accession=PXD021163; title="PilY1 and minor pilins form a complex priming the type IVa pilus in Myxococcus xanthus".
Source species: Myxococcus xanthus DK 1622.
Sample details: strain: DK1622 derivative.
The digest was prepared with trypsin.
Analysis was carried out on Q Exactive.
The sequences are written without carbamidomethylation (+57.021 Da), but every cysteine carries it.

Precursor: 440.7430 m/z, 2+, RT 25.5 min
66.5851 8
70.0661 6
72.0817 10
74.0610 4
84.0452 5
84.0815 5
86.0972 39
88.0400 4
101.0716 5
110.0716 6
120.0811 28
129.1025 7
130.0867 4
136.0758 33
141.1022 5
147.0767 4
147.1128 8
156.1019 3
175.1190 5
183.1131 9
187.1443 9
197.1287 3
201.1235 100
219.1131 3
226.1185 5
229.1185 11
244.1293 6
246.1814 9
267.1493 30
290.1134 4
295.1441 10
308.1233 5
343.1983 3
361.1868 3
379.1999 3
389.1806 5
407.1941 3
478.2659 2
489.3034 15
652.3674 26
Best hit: DLYGSVVK, 98%
PTMs: none
Chemical formula: C40H65N9O13
Calculated mass: 879.4702 Da
Explained intensity: 66%
From protein: Membrane protein (MXAN_6083, Q1CZF5)
Position in protein: 251-258
Peak labels: 147.1128 -> y1; 246.1814 -> y2; 489.3034 -> y5; 652.3674 -> y6; 229.1185 -> b2; 129.1025 -> y1-H2O; 130.0867 -> y1-NH3; 88.0400 -> a1; 201.1235 -> a2; 226.1185 -> internal GSV-H2O; 244.1293 -> internal GSV; 290.1134 -> internal YGS-H2O; 308.1233 -> internal YGS; 343.1983 -> internal GSVV; 407.1941 -> internal YGSV; 72.0817 -> V immonium; 84.0815 -> K-NH3 immonium; 86.0972 -> L/I immonium; 136.0758 -> Y immonium